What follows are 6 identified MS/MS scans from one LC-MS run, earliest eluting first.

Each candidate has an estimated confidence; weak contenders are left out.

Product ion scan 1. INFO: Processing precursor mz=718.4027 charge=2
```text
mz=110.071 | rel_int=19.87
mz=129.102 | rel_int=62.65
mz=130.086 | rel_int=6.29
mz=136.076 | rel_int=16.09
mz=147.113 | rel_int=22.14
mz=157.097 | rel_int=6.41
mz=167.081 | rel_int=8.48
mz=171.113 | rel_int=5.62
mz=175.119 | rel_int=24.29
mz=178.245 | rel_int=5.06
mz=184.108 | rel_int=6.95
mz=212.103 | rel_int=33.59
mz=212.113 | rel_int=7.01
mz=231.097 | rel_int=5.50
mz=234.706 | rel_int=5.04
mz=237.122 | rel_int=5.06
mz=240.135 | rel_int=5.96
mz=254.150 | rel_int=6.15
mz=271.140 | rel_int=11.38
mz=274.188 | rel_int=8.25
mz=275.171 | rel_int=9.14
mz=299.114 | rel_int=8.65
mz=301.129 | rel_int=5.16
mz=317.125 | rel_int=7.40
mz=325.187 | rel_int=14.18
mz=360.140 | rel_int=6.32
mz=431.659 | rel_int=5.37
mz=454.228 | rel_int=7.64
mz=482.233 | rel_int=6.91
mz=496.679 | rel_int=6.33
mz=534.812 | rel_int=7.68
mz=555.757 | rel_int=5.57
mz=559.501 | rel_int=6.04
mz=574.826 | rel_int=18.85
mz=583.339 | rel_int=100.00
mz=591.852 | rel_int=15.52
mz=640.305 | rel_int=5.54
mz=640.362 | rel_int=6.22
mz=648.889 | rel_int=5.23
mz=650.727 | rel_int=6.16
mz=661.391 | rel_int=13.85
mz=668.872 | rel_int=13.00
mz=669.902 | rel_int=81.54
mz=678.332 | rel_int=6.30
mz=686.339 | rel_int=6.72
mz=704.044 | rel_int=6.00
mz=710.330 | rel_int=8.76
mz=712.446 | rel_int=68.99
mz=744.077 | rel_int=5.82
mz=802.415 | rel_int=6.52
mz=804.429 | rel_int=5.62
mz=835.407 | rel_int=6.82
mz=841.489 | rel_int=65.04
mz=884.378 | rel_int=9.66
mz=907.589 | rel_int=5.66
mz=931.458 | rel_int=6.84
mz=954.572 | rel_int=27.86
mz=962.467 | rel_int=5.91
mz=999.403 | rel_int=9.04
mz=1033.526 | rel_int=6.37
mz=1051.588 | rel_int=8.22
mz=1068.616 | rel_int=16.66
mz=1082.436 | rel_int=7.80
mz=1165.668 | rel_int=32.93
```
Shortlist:
  VGNPNIEPNKVVR	0.99
Ion assignments: 129.102 a2+; 157.097 b2+; 175.119 y1+; 184.108 int(NP-CO); 212.103 int(NP); 271.140 b3+; 274.188 y2+; 325.187 int(PNI); 454.228 int(PNIE); 482.233 b5+; 534.812 y9++; 574.826 y10-NH3++; 583.339 y10++; 640.362 y11++; 668.872 y12++; 712.446 y6+; 841.489 y7+; 954.572 y8+; 1051.588 y9-NH3+; 1068.616 y9+; 1165.668 y10+

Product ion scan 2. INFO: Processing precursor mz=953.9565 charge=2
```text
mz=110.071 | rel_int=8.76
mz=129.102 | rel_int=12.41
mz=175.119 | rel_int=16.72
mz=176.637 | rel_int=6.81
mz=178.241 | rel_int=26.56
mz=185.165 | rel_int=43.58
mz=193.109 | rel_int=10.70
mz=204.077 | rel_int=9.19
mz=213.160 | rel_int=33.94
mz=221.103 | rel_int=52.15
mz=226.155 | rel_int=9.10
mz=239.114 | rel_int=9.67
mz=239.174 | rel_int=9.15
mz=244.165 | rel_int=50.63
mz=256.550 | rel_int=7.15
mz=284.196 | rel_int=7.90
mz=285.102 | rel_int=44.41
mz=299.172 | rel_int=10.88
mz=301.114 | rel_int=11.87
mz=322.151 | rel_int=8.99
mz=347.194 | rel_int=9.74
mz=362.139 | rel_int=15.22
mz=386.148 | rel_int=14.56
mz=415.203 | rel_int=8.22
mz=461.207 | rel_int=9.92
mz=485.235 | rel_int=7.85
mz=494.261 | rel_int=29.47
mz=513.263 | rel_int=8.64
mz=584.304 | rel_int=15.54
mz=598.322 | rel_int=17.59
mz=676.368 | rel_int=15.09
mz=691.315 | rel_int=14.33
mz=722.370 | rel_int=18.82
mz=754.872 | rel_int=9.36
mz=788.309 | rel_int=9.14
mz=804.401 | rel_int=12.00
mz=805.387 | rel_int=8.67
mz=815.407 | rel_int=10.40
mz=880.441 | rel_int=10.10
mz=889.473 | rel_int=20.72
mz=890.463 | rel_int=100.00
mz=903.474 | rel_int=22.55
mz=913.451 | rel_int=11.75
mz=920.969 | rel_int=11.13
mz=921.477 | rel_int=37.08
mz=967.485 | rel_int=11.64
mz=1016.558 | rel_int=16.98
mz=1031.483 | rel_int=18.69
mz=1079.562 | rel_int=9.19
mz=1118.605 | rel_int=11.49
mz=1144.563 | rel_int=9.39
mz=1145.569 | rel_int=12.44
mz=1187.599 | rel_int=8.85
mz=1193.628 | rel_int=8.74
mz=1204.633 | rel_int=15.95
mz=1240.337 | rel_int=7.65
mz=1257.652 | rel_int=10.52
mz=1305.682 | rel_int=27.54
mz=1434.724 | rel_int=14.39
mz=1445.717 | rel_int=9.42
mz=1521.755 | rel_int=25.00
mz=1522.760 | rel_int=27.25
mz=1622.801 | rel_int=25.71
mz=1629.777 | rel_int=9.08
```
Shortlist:
  M(ox)HTSETSTIVITHYDR	0.90
Ion assignments: 110.071 immonium H; 175.119 y1+; 221.103 b2-CH4SO+; 285.102 b2+; 322.151 b3-CH4SO+; 386.148 b3+; 691.315 y5+; 804.401 y6+; 880.441 y15++; 903.474 y7+; 1016.558 y8+; 1187.599 y10-NH3+; 1204.633 y10+; 1305.682 y11+; 1434.724 y12+; 1521.755 y13+; 1522.760 y13+ isotope; 1622.801 y14+

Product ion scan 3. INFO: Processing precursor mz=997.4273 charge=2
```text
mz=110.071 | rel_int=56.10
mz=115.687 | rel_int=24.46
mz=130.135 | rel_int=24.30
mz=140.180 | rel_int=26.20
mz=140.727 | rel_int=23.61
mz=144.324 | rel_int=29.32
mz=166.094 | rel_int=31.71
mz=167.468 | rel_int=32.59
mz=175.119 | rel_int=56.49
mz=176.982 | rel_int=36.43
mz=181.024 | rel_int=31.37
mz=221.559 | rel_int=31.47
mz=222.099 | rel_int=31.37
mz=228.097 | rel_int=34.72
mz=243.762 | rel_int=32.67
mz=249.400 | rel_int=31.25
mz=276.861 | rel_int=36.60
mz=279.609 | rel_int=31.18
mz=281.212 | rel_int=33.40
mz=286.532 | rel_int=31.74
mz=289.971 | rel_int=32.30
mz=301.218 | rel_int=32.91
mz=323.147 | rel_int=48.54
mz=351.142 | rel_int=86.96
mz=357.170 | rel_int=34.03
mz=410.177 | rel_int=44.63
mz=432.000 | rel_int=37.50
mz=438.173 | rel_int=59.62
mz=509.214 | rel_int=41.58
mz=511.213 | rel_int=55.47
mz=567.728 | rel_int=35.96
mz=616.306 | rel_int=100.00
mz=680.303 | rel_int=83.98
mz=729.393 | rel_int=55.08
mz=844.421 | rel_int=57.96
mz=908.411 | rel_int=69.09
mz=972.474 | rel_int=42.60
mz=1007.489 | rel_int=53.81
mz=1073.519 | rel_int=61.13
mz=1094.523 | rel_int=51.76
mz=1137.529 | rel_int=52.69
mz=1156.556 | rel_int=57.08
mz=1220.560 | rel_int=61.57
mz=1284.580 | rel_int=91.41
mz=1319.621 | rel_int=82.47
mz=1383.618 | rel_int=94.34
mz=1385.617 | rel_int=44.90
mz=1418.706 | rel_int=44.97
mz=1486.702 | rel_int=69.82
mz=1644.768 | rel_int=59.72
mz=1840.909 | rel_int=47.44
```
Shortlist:
  SDGTSVYM(ox)TQDIGTAEM(ox)R	0.90
Ion assignments: 175.119 y1+; 616.306 y6-CH4SO+; 680.303 y6+; 729.393 y7-CH4SO+; 844.421 y8-CH4SO+; 908.411 y8+; 972.474 y9-CH4SO+; 1073.519 y10-CH4SO+; 1137.529 y10+; 1220.560 y11-CH4SO+; 1284.580 y11+; 1383.618 y12-CH4SO+

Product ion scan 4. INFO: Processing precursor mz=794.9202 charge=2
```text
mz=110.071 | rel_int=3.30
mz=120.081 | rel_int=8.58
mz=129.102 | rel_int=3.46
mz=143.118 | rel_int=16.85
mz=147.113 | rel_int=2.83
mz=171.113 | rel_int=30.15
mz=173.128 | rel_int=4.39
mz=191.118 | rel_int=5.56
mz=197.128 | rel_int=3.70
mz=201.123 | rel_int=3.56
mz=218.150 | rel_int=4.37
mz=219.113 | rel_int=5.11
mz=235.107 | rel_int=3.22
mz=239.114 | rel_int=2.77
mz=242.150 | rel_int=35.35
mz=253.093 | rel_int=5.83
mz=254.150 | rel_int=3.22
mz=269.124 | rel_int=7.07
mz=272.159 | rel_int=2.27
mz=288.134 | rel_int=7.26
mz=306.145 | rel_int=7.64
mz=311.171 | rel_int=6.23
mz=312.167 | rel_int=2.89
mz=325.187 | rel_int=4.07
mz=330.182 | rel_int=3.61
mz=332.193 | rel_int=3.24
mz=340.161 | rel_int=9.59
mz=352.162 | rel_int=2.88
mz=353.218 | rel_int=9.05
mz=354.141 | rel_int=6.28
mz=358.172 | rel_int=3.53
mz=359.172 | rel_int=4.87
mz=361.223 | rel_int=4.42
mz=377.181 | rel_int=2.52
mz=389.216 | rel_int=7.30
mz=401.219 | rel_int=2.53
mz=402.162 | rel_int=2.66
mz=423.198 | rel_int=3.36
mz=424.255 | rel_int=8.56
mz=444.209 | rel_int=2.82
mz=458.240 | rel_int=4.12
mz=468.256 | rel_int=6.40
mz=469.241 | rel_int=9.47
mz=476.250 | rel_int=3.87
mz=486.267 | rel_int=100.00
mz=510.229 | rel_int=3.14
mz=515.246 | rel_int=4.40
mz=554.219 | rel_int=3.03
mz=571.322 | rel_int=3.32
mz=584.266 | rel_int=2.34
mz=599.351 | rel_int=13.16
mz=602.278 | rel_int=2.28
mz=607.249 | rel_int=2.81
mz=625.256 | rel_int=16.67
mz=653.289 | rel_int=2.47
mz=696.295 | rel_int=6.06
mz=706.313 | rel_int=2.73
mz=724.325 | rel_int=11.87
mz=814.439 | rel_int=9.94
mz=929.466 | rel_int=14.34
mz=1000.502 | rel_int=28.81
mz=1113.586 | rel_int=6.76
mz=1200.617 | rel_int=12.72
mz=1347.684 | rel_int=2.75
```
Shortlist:
  AVAFSIADSQLPGNAK	0.99
Ion assignments: 120.081 immonium F; 129.102 y1-H2O+; 143.118 a2+; 147.113 y1+; 171.113 b2+; 191.118 int(AF-CO); 201.123 y2-NH3+; 218.150 y2+; 219.113 int(AF); 235.107 int(FS); 242.150 b3+; 254.150 int(SIA-H2O); 269.124 int(PGN); 272.159 int(SIA); 288.134 int(AFS-H2O); 306.145 int(AFS); 332.193 y3+; 340.161 int(PGNA); 361.223 a4+; 389.216 b4+; 402.162 int(ADSQ); 444.209 int(DSQL); 458.240 b5-H2O+; 469.241 y5-NH3+; 476.250 b5+; 486.267 y5+; 571.322 b6-H2O+; 599.351 y6+; 814.439 y8+; 929.466 y9+; 1000.502 y10+; 1113.586 y11+; 1200.617 b12+; 1347.684 y13+

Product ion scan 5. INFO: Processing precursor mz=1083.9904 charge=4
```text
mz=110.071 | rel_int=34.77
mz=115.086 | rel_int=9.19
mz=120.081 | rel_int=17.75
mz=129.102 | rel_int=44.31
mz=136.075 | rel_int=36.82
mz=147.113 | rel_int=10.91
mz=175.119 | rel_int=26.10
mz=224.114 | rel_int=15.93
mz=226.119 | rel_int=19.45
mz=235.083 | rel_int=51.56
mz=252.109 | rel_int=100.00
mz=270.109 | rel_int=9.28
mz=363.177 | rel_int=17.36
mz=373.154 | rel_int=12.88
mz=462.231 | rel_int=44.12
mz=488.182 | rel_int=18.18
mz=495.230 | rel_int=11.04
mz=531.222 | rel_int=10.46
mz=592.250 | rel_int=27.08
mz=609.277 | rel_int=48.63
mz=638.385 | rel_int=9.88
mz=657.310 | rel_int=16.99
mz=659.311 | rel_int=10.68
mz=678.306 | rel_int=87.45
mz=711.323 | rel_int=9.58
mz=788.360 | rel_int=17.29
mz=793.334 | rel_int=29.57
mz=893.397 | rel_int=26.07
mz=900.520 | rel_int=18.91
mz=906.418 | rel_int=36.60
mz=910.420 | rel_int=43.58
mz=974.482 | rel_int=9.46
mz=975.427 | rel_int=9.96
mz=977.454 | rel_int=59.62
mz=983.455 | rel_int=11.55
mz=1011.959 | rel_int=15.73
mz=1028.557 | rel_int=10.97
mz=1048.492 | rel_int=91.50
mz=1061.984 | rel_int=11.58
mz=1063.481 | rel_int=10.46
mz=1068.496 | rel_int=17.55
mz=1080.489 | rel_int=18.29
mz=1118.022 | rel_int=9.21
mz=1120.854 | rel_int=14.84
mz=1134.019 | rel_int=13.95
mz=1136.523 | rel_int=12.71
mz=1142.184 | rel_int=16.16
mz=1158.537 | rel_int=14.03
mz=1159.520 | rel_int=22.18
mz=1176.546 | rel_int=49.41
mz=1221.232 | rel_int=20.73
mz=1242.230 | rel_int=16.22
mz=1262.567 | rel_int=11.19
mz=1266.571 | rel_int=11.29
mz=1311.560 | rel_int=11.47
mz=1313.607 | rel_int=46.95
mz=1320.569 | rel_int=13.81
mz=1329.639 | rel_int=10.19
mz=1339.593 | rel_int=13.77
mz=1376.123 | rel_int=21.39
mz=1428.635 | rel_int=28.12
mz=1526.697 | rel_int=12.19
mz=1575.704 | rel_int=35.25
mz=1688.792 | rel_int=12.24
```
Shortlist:
  NHKNDPGFPQM(ox)DGKLDEEELGNYLFDHQAALDSEGTER	0.99
Ion assignments: 110.071 immonium H; 120.081 immonium F; 136.075 immonium Y; 175.119 y1+; 224.114 a2+; 226.119 int(PQ); 235.083 b2-NH3+; 252.109 b2+; 270.109 int(DPG); 363.177 b3-NH3+; 373.154 int(PQM(ox)); 462.231 y4+; 488.182 int(PQM(ox)D); 495.230 b9-H2O++; 592.250 b5-NH3+; 609.277 b5+; 657.310 y12++; 678.306 y6+; 788.360 y14++; 793.334 y7+; 893.397 b8-NH3+; 906.418 y8+; 910.420 b8+; 977.454 y9+; 983.455 y17++; 1011.959 y18++; 1048.492 y10+; 1068.496 y19++; 1158.537 y11-H2O+; 1159.520 y11-NH3+; 1176.546 y11+; 1242.230 y33+++; 1313.607 y12+; 1376.123 y24++; 1428.635 y13+; 1575.704 y14+; 1688.792 y15+

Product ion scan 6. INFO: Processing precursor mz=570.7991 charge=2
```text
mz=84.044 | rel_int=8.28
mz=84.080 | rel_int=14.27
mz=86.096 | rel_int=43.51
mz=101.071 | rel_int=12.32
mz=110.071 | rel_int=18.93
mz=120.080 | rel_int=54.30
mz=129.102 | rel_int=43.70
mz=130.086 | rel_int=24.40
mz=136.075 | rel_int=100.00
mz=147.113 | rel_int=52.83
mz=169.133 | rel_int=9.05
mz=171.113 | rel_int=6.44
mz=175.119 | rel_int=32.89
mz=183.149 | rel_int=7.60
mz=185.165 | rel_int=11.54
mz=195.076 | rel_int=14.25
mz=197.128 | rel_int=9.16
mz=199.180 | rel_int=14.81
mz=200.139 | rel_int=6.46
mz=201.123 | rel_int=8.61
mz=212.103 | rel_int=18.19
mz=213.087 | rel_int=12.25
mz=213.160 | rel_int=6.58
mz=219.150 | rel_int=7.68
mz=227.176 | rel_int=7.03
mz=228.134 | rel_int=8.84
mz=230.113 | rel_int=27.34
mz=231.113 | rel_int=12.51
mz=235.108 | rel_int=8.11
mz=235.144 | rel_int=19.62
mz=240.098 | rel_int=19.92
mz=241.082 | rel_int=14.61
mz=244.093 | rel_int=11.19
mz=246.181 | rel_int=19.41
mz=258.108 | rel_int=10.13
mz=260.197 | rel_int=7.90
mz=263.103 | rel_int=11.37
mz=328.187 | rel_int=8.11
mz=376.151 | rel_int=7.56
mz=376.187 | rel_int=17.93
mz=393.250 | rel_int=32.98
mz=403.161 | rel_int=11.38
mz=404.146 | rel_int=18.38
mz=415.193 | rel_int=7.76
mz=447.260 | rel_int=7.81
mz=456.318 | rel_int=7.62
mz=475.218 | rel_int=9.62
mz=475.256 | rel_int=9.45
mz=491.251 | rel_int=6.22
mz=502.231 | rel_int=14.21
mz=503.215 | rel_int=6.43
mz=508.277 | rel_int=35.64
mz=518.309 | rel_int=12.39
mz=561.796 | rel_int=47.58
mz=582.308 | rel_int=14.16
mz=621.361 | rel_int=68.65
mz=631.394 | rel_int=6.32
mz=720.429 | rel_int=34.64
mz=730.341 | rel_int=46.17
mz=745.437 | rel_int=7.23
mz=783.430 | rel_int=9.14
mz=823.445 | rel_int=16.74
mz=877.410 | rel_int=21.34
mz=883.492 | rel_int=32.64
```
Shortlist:
  QEYVIDFVK	0.99
Ion assignments: 84.044 immonium E-H2O; 84.080 immonium K-NH3; 86.096 immonium L/I; 101.071 a1+; 120.080 immonium F; 129.102 y1-H2O+; 130.086 y1-NH3+; 136.075 immonium Y; 147.113 y1+; 185.165 int(VI-CO); 213.160 int(VI); 230.113 a2+; 235.108 int(DF-CO); 240.098 b2-H2O+; 241.082 b2-NH3+; 246.181 y2+; 258.108 b2+; 263.103 int(DF); 328.187 int(VID); 376.187 int(IDF); 393.250 y3+; 403.161 b3-H2O+; 404.146 b3-NH3+; 475.256 int(VIDF); 491.251 y4-NH3+; 502.231 b4-H2O+; 503.215 b4-NH3+; 508.277 y4+; 561.796 p-H2O++; 621.361 y5+; 720.429 y6+; 730.341 b6-H2O+; 877.410 b7-H2O+; 883.492 y7+

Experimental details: The sample is from Prevotella intermedia ATCC 25611 = DSM 20706. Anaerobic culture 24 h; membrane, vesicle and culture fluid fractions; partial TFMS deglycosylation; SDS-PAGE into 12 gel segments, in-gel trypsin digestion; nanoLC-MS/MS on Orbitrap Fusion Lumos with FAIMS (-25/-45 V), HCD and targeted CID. Sample details: strain: ATCC 25611; medium: brain-heart infusion and tryptic soy broth with hemin, vitamin K and cysteine; time: 24 h growth. Peptides were generated by digestion with trypsin. Acquisition was done on Orbitrap Fusion Lumos.